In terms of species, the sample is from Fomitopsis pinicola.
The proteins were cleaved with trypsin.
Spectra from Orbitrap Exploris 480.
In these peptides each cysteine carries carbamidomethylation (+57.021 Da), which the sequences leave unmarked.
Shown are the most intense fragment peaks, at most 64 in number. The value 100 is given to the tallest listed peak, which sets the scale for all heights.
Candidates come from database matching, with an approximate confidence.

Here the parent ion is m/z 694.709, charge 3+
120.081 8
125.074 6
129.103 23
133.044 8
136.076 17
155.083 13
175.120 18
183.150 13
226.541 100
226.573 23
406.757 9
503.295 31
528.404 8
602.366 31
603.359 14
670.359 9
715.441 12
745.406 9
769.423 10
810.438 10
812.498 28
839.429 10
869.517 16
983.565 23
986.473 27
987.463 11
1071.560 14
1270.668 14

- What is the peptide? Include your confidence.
  * EGDRIVVCGLNGPIVTQVR	99%

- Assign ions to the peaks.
  - 133.04: imm(C(cam))
- 155.08: GP internal
- 175.12: y(1)
- 406.76: y(7)^2+
- 503.30: y(4)
- 602.37: y(5)
- 670.36: b(6)
- 715.44: y(6)
- 769.42: b(7)
- 812.50: y(7)
- 869.52: y(8)
- 983.57: y(9)
- 986.47: b(9)